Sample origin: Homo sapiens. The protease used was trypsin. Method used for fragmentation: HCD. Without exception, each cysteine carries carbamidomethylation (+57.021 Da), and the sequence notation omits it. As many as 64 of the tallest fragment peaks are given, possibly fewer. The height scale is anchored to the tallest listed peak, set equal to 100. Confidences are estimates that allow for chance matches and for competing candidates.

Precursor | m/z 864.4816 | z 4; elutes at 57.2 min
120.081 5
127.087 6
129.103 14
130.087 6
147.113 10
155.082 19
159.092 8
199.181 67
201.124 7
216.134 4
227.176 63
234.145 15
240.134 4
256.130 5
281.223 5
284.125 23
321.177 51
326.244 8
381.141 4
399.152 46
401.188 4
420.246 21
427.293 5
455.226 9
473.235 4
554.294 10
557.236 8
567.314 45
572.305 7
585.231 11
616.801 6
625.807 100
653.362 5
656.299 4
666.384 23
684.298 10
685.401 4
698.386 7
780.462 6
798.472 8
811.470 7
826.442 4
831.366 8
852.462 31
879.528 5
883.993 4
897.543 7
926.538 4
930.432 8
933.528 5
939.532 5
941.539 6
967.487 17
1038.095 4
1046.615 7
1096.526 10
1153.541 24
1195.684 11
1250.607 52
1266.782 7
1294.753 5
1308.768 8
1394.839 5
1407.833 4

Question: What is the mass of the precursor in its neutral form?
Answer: 3453.897 Da, obtained as 4 × (m/z − 1.00728).

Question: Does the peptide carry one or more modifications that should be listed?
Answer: No modification to report.

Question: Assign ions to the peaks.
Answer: 147.11 y1 +K | 234.15 y2 +S | 321.18 y3 +S | 420.25 y4 +V | 567.31 y5 +F | 666.38 y6 +V | 852.46 y7 +W | 967.49 y8 +D | 1096.53 y9 +E | 1250.61 y11 +PG | 625.81 y11++ | 227.18 b2 +IL | 326.24 b3 +V | 427.29 b4 +T | 798.47 b9 | 897.54 b10 +V | 1266.78 b14 | 1394.84 b15 +Q | 1046.62 b23++ | 129.10 y1-H2O | 130.09 y1-NH3 | 216.13 y2-H2O | 616.80 y11-H2O++ | 780.46 b9-H2O | 879.53 b10-H2O | 1038.10 b23-NH3++ | 199.18 a2 | 127.09 int(PG-CO) | 155.08 int(PG) | 201.12 int(VT) | 284.13 int(PGE) | 399.15 int(PGED) | 585.23 int(PGEDW) | 684.30 int(PGEDWV) | 120.08 immonium F | 159.09 immonium W

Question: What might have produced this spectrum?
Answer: ILVTGGSGLVGKAIQKVVADGAGLPGEDWVFVSSK
Match confidence: 0.99

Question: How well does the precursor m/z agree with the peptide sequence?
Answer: That is an error of +2.9 ppm, since the calculated m/z is 864.4791.

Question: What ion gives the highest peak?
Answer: It is y11++ at m/z 625.807: the last 11 residues (PGEDWVFVSSK), charge 2+.

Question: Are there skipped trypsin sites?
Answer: 2 (after K12 and K16).

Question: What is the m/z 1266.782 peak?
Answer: m/z 1266.782 represents b14, namely the first 14 residues (ILVTGGSGLVGKAI), charge 1+.